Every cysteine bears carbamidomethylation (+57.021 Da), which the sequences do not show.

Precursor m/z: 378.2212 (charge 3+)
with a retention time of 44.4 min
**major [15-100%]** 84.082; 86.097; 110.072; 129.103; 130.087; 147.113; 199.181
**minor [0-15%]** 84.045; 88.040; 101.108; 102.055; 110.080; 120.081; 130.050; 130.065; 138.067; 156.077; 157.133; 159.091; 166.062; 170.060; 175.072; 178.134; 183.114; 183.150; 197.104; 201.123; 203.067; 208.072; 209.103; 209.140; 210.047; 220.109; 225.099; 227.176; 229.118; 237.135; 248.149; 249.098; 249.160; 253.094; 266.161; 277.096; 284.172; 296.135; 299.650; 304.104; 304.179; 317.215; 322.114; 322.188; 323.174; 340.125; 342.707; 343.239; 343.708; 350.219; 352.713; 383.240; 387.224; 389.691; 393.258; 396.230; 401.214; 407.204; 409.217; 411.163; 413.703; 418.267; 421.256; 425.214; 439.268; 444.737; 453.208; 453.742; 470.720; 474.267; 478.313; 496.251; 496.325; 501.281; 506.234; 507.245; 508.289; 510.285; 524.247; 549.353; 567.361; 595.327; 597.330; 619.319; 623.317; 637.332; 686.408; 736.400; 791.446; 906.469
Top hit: LLDSHALVHK 0.99
Modified residues: none | Calculated mass: 1131.6400 Da | Error: +1.5 ppm | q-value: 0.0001 | Source protein: GB1/RHD3-type G domain-containing protein (atln-1, Q9BMU4) | Measured neutral mass: 1131.642 Da | Residues whose order the peaks leave open: none
Peak identities:
84.082 immonium K-NH3
86.097 immonium L/I
88.040 immonium D
101.108 immonium K
110.072 immonium H
129.103 y1-H2O
130.087 y1-NH3
147.113 y1
175.072 internal-DS-CO
197.104 internal-SH-CO
199.181 a2
201.123 internal-LD-CO
203.067 internal-DS
209.103 internal-HA
209.140 internal-VH-CO
225.099 internal-SH
227.176 b2
229.118 internal-LD
237.135 internal-VH
266.161 y2-H2O
284.172 y2
296.135 internal-SHA
322.114 internal-DSH-H2O
322.188 internal-HAL
340.125 internal-DSH
350.219 internal-LVH
352.713 y6++
383.240 y3
387.224 y7-H2O++
396.230 y7++
409.217 internal-SHAL
411.163 internal-DSHA
421.256 internal-HALV
444.737 y8-H2O++
453.208 internal-LDSH
453.742 y8++
478.313 y4-H2O
496.325 y4
501.281 y9-H2O++
510.285 y9++
567.361 y5
619.319 b6-H2O
637.332 b6
791.446 y7

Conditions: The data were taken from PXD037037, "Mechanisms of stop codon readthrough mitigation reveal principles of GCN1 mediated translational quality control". Species listed for the study: Caenorhabditis elegans and Homo sapiens. The enzyme used for digestion was trypsin. Fragmentation was carried out by HCD, with Q Exactive HF as the instrument.